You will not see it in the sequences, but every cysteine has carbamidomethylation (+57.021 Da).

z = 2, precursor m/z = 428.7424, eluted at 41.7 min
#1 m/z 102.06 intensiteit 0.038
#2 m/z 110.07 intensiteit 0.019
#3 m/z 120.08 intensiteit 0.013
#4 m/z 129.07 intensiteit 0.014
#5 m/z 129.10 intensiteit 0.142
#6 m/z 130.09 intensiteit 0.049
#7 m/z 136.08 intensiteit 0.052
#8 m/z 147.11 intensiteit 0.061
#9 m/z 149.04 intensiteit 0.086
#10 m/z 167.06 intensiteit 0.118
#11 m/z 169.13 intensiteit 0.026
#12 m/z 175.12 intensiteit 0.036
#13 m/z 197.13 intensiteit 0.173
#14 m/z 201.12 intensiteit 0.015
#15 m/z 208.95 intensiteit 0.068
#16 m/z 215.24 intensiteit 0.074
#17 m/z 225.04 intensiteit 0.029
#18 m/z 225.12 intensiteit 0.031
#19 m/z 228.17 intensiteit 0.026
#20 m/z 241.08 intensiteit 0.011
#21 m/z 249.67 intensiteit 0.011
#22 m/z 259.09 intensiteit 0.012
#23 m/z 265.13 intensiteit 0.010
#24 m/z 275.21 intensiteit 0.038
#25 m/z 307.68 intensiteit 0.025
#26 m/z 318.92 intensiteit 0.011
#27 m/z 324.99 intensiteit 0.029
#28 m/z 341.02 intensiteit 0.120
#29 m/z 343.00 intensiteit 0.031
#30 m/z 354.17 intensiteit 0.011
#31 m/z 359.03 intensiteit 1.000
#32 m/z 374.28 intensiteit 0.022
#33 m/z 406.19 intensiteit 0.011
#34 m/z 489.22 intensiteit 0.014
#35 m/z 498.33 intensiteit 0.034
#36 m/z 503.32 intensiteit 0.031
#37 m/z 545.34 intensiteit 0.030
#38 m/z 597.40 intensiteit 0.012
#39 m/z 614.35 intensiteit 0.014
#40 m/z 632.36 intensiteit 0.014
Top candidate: [Gln->pyro-Glu]-QIEEVKK
Chance of being right: 99%
Close rivals: none found
PTMs: cyclisation to pyroglutamate on the N-terminus
Formula: C38H65N9O13
Share of listed intensity explained: 25%
Cleavages seen: 5 of 6
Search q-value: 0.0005
What each peak is:
a2	197.13
y1-H2O	129.10
y1	147.11
y1-NH3	130.09
y2	275.21
imm E	102.06
y4	503.32
b2	225.12
y5-H2O++	307.68
y3	374.28
y5-H2O	614.35
y5	632.36
b3	354.17

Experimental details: In terms of species, the sample is from Nautilia sp. PV-1. Sample details: strain: PV-1; material: cells; genome: NZ_CP026530. Proteolysis was carried out with trypsin. The instrument was Q Exactive HF.